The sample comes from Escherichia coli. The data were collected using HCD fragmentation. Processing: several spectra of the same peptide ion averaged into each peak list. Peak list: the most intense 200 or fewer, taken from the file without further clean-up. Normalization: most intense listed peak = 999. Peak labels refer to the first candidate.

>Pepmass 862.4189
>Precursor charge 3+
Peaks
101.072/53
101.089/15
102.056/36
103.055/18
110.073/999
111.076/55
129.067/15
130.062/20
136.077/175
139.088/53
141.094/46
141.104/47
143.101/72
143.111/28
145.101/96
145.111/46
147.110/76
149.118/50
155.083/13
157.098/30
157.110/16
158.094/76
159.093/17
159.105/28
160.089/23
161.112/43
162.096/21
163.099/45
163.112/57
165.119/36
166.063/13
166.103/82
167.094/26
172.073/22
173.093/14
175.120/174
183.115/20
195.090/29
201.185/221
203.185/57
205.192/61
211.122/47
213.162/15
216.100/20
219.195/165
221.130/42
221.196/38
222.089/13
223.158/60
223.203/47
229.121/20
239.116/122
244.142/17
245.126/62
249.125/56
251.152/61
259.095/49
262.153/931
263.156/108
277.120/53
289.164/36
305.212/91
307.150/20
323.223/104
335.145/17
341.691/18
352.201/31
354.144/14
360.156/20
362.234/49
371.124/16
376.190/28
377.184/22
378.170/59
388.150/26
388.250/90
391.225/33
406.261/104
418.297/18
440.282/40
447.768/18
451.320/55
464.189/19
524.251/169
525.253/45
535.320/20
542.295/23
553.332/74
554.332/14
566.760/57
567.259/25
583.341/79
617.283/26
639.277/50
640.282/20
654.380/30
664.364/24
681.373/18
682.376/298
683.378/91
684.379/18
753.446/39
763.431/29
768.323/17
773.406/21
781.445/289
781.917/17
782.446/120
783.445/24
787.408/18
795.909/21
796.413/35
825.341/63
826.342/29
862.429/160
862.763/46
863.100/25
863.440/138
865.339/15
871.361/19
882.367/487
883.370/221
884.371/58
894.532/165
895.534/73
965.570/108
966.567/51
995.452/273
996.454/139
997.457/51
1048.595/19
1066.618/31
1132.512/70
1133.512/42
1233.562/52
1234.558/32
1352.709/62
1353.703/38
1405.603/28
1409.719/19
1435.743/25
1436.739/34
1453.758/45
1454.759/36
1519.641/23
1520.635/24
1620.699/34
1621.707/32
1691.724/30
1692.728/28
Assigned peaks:
102.056  Imm-E
110.073  Imm-H
111.076  Imm-H isotope
145.101  internal AT-CO
155.083  internal AT-H2O
157.110  y1-H2O
158.094  y1-NH3
172.073  internal NG
173.093  internal AT
175.120  y1
211.122  internal TH-CO
213.162  internal VL
216.100  internal TN
223.158  internal HL-CO
229.121  internal EV
239.116  internal TH
244.142  y2-H2O
245.126  y2-NH3
249.125  internal FE-CO
251.152  internal HL
262.153  y2
263.156  y2 isotope
277.120  internal FE
305.212  whole tag
352.201  internal THL
354.144  internal DTH
360.156  y3-NH3
376.190  internal FEV
377.184  y3
388.150  internal TNGD
406.261  b1
524.251  y4
525.253  y4 isotope
535.320  b2-H2O
553.332  b2
554.332  b2 isotope
566.760  y10^2
567.259  y10^2 isotope
617.283  y11^2
639.277  y5
640.282  y5 isotope
654.380  a3
664.364  b3-H2O
682.376  b3
683.378  b3 isotope
684.379  b3 2nd isotope
753.446  a4
763.431  b4-H2O
768.323  y6
781.445  b4
782.446  b4 isotope
783.445  b4 2nd isotope
787.408  b12-NH3^2
795.909  b12^2
796.413  b12^2 isotope
825.341  y7
826.342  y7 isotope
862.429  precursor^3
862.763  precursor^3 isotope
863.100  precursor^3 2nd isotope
865.339  y8-NH3
882.367  y8
883.370  y8 isotope
884.371  y8 2nd isotope
894.532  b5
895.534  b5 isotope
965.570  b6
966.567  b6 isotope
995.452  y9
996.454  y9 isotope
997.457  y9 2nd isotope
1066.618  b7
1132.512  y10
1133.512  y10 isotope
1233.562  y11
1234.558  y11 isotope
1352.709  b10
1353.703  b10 isotope
1405.603  y13
1435.743  b11-H2O
1436.739  b11-NH3
1453.758  b11
1454.759  b11 isotope
1519.641  y14
1520.635  y14 isotope
1620.699  y15
1621.707  y15 isotope
1691.724  y16
1692.728  y16 isotope
Ranked matches:
#1 [iTRAQ8plex]-TFEVLATNGDTHLGGEDFDSR: very high, 99%
Modified residues: an iTRAQ 8-plex tag on the N-terminus
Theoretical neutral mass: 2584.2348 Da
Explained intensity: 73%
Source protein: Chaperone protein DnaK (dnaK, P0A6Y8)
Residues the ladder does not order: G9-D10